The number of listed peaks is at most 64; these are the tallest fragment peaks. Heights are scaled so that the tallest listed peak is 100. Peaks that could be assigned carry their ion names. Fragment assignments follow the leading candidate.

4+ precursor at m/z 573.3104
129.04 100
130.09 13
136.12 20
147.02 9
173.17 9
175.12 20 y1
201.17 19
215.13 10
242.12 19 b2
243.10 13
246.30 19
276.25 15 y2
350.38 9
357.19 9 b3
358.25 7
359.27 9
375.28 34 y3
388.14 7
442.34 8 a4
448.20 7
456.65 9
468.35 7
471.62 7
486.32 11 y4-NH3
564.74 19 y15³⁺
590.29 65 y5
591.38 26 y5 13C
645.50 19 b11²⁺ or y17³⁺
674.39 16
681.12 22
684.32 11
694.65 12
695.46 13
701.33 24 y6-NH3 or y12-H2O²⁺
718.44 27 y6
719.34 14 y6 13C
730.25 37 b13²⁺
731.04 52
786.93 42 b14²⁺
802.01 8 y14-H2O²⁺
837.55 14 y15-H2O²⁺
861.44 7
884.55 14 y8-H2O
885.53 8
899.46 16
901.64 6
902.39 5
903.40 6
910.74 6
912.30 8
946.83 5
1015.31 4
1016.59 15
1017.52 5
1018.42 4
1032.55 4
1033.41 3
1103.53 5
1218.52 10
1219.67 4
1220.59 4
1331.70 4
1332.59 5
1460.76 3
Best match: IKDLEASNDRFVALQSQVTR
Probability correct: 99%
Alternatives: none found
Modifications: none
Formula: C98H164N30O33
Precursor error: +2.1 ppm
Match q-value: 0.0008
Precursor neutral mass: 2289.212 Da
Stretches of unproven order: I1-K2, L4-E5, A6-A13, S16-Q17

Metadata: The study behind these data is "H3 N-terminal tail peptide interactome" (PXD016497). Sample species: Xenopus laevis. Sample details: material: egg extract; extract: biotinylated H3.3 N-terminal tail peptide pull-down, streptavidin beads. The protein sample was treated with trypsin for digestion. Fragmentation by HCD; spectra measured on Orbitrap Fusion. Fragment masses are of low resolution, good to about 0.5 m/z.